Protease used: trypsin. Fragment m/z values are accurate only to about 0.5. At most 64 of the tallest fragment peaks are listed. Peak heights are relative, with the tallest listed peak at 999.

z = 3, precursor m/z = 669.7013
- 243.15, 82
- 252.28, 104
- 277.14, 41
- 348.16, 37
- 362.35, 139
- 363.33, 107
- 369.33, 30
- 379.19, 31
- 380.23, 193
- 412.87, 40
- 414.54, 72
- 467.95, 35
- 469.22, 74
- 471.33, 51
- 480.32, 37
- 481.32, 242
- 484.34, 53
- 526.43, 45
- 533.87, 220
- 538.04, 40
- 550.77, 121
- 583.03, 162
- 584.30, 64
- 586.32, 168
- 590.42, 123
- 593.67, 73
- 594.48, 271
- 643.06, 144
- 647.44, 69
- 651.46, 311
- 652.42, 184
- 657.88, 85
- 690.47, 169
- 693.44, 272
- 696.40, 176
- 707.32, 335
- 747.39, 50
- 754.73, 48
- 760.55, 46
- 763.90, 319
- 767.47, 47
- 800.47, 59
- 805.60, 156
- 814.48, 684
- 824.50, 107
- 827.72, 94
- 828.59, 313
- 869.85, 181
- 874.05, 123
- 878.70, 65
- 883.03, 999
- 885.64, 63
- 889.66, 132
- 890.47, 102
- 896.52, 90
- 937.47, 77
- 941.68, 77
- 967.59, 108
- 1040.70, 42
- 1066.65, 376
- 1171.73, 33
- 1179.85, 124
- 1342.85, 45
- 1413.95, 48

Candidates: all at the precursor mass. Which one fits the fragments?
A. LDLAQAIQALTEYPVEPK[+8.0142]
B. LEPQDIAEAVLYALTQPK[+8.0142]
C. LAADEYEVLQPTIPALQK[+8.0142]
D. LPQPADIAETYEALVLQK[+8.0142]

B fits best. b and y ions that find a matching peak: 5 for A, 21 for B, 1 for C and 1 for D.

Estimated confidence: very high, 99%
Interpreted peaks: y16++ (883.03) | b15++ (814.48) | b10+ (1066.65) | b13++ (707.32) | b14++ (763.90) | y7+ (828.59) | y5+ (594.48) | y4+ (481.32) | b10++ (533.87) | y3+ (380.23) | b6+ (696.40) | b15-H2O++ (805.60) | y3-H2O+ (362.35) | b11++ (590.42) | y16-H2O++ (874.05) | b9+ (967.59) | y2+ (252.28) | b8+ (896.52) | b2+ (243.15) | y8+ (941.68) | b16++ (878.70) | b9++ (484.34) | y8++ (471.33) | b7+ (767.47) | b12+ (1342.85) | y9+ (1040.70)